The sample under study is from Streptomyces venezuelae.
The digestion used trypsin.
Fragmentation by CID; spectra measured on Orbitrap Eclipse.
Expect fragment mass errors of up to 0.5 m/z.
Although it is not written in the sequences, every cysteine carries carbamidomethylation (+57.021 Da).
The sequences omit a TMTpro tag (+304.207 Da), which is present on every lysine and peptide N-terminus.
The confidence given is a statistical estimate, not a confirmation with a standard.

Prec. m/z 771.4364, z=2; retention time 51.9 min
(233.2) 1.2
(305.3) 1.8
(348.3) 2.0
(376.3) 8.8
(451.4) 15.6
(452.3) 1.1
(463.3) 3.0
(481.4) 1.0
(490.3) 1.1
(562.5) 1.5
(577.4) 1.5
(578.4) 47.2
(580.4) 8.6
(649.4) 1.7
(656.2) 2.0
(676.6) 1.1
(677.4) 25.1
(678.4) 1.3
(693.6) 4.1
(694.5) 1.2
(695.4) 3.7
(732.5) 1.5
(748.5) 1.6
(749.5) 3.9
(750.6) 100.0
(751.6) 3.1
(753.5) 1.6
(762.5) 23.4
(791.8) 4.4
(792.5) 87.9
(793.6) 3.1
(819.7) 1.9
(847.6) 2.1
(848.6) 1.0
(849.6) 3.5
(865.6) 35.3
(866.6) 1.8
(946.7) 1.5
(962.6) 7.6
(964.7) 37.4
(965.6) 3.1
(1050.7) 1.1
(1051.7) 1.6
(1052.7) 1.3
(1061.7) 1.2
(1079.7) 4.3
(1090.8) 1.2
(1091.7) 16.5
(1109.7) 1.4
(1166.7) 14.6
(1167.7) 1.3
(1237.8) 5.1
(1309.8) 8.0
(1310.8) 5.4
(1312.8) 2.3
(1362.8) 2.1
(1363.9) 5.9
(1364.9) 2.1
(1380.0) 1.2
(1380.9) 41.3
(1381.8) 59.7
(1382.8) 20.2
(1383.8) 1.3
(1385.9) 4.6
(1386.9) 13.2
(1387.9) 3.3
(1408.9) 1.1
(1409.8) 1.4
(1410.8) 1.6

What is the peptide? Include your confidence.
ASDVDGLEK
Probability: 0.99
Other possibilities: none

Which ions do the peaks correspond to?
451.4 (y1) | 580.4 (y2) | 693.6 (y3) | 750.6 (y4) | 865.6 (y5) | 964.7 (y6) | 1079.7 (y7) | 1166.7 (y8) | 376.3 (b1) | 463.3 (b2) | 578.4 (b3) | 677.4 (b4) | 792.5 (b5) | 849.6 (b6) | 962.6 (b7) | 1091.7 (b8) | 847.6 (y5-H2O) | 348.3 (a1) | 762.5 (parent-H2O++) | 452.3 (y1 M+1) | 678.4 (b4 M+1) | 694.5 (y3 M+1) | 751.6 (y4 M+1) | 793.6 (b5 M+1) | 866.6 (y5 M+1) | 965.6 (y6 M+1) | 1167.7 (y8 M+1)

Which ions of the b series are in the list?
b1, b2, b3, b4, b5, b6, b7 and b8.

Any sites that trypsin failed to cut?
No missed sites.

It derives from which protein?
AsnC family transcriptional regulator (DEJ49_21090, A0A5P2CN59), residues 108 to 116 (not unique: other genes encoding it, 2).

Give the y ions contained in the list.
y1, y2, y3, y4, y5, y6, y7 and y8.